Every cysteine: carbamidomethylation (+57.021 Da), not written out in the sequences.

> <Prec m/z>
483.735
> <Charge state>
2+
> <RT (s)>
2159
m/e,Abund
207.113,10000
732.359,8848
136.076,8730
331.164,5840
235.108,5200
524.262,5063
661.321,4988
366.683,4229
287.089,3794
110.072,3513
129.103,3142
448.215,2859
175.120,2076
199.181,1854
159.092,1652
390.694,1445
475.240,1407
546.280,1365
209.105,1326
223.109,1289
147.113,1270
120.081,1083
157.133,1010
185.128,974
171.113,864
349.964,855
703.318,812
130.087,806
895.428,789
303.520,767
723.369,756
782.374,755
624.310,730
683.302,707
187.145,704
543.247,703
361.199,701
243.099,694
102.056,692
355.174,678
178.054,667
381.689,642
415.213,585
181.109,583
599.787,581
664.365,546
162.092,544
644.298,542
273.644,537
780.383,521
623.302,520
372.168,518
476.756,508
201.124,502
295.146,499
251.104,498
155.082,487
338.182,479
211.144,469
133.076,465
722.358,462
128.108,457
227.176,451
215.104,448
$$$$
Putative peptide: AYAHYRW
Chance of being right: 99%
Mods: none
Share of listed intensity explained: 61%
Bond coverage: 6 of 6
Precursor neutral mass: 965.455 Da
Order not fixed by the main ion series: none
Assignments: 110.072 -> immonium H, 136.076 -> immonium Y, 159.092 -> immonium W, 181.109 -> AH-CO internal, 207.113 -> a2, 209.105 -> AH internal, 235.108 -> b2, 331.164 -> y4²⁺, 361.199 -> y2, 366.683 -> y5²⁺, 372.168 -> YAH internal, 381.689 -> b6²⁺, 448.215 -> y6²⁺, 524.262 -> y3, 644.298 -> y4-NH3, 661.321 -> y4, 732.359 -> y5, 895.428 -> y6

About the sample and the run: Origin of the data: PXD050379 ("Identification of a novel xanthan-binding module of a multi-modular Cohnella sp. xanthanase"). The biological source of the sample is Cohnella sp. Digestion protease: trypsin. The instrument in this experiment was Q Exactive HF; ions were fragmented by HCD.